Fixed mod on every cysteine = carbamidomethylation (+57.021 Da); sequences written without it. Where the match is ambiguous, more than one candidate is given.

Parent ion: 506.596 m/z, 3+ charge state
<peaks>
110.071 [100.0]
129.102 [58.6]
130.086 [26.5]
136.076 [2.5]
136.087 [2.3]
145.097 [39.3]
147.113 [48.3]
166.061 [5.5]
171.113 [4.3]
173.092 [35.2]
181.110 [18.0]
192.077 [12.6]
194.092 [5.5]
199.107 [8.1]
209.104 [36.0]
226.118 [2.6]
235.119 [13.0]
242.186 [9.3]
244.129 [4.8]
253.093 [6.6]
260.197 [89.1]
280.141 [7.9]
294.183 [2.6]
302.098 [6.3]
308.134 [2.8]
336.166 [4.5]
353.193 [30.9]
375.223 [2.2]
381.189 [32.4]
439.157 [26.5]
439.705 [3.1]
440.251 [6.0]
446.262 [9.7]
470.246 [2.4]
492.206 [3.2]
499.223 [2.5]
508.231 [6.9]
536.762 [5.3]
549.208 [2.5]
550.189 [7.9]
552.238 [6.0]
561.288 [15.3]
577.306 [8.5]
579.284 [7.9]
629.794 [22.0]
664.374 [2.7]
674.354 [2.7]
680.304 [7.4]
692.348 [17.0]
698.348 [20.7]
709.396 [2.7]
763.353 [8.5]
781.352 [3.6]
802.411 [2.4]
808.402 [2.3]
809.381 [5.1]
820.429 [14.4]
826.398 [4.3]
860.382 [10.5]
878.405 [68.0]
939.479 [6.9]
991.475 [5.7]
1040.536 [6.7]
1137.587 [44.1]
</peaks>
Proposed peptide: TAAHPTLQHDADLK 99%
Chemical formula: C65H104N20O22
Calculated monoisotopic mass: 1516.7634 Da
Explained intensity: 81%
Protein: PX domain-containing protein (SMACR_04449, A0A8S8ZUJ2)
Position in protein: 273-286
Observed mass: 1516.766 Da
Fragment assignments: 110.071 (H immonium) | 129.102 (y1-18) | 130.086 (y1-17) | 145.097 (a2) | 147.113 (y1) | 171.113 (internal PT-28) | 173.092 (b2) | 181.110 (internal AH-28) | 199.107 (internal PT) | 209.104 (internal AH) | 226.118 (b3-18) | 235.119 (internal HP) | 242.186 (y2-18) | 244.129 (b3) | 253.093 (internal HD) | 260.197 (y2) | 280.141 (internal AAH) | 302.098 (internal DAD) | 336.166 (internal HPT) | 353.193 (a4) | 375.223 (y3) | 381.189 (b4) | 439.157 (internal HDAD) | 440.251 (internal PTLQ) | 446.262 (y4) | 470.246 (y8(2+)) | 536.762 (b10(2+)) | 561.288 (y5) | 577.306 (internal PTLQH) | 579.284 (b6) | 629.794 (b12(2+)) | 674.354 (b7-18) | 698.348 (y6) | 802.411 (b8-18) | 808.402 (y7-18) | 809.381 (y7-17) | 820.429 (b8) | 826.398 (y7) | 939.479 (y8) | 1040.536 (y9) | 1137.587 (y10)

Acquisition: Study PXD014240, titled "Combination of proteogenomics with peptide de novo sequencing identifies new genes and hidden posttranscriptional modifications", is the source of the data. The sample analysed here came from Sordaria macrospora. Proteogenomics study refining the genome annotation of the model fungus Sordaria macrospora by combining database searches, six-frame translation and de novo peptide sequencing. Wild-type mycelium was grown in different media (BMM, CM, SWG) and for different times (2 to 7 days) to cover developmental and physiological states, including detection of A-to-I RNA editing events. The peptides come from proteins digested with trypsin.